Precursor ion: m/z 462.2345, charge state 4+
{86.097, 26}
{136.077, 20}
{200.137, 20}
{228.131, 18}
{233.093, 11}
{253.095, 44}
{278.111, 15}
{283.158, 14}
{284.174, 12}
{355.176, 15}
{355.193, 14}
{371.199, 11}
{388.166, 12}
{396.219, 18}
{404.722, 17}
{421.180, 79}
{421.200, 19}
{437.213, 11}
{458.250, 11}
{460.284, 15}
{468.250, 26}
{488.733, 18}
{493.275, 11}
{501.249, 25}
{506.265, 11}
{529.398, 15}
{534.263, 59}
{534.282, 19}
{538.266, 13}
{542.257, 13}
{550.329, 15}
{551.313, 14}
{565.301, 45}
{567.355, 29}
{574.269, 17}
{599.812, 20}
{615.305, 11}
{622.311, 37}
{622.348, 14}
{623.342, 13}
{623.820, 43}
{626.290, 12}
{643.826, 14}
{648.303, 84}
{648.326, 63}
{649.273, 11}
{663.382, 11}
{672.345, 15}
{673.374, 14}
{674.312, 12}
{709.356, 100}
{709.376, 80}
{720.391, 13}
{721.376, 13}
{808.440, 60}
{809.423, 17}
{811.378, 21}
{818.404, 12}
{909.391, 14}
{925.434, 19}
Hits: {"DHPALNYNIVSGPPSHK": "very high, 99%"}
Mods: none
Error: -4.4 ppm
Intensity explained: 53%
Species: Homo sapiens
Neutral mass: 1844.909 Da
Residues whose order the peaks leave open: D1-H2, P3-A4, S11-G12, H16-K17
Peak labels:
y2: 284.174
y3: 371.199
y4: 468.250
y5: 565.301
y5^2: 283.158
y7: 709.356
y8: 808.440
y8^2: 404.722
y11^2: 599.812
b2: 253.095
b4: 421.180
b5: 534.263
b6: 648.303
b7: 811.378
b8: 925.434
y12-NH3^2: 648.326
int(LN-CO): 200.137
int(LN): 228.131
int(NY): 278.111
imm L/I: 86.097
imm Y: 136.077

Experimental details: Sample origin: Homo sapiens. Sample conditions: strain: 414C2 induced pluripotent stem cell line; material: cells. Proteins were cut into peptides with trypsin. The measurements were made on TripleTOF 5600.